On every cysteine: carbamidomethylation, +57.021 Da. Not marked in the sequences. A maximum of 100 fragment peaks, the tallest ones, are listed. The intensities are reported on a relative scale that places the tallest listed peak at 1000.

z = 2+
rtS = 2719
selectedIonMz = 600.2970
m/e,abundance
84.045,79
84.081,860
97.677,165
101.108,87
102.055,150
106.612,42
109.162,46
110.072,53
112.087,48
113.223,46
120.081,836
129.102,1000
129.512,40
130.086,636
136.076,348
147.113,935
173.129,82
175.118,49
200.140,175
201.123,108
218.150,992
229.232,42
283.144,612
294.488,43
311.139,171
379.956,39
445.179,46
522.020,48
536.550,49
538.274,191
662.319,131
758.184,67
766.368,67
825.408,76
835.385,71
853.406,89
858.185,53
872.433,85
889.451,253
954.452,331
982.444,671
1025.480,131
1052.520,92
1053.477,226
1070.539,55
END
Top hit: FYARPMSEAK
ID confidence: secure
Calculated mass: 1198.5805 Da
Error: -0.9 ppm
Backbone bonds with an ion: 7 of 9
Species: Leishmania tarentolae
Stretches of unproven order: A3-R4, P5-M6
Fragment annotation:
84.045	imm(E-H2O)
84.081	imm(K-NH3)
101.108	imm(K)
102.055	imm(E)
112.087	imm(R-NH3)
120.081	imm(F)
129.102	y1-H2O
130.086	y1-NH3
136.076	imm(Y)
147.113	y1
200.140	y2-H2O
201.123	y2-NH3
218.150	y2
283.144	a2
311.139	b2
538.274	b4
662.319	y6
766.368	b6
825.408	a7
835.385	b7-H2O
853.406	b7
872.433	y8-NH3
889.451	y8
954.452	a8
982.444	b8
1025.480	a9
1052.520	y9
1053.477	b9

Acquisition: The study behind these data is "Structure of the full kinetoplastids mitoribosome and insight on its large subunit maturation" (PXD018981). Species in the dataset: Leishmania tarentolae and Trypanosoma cruzi cruzi. Proteolytic enzyme: trypsin. Mass spectrometer: Q Exactive. Fragmentation method: HCD.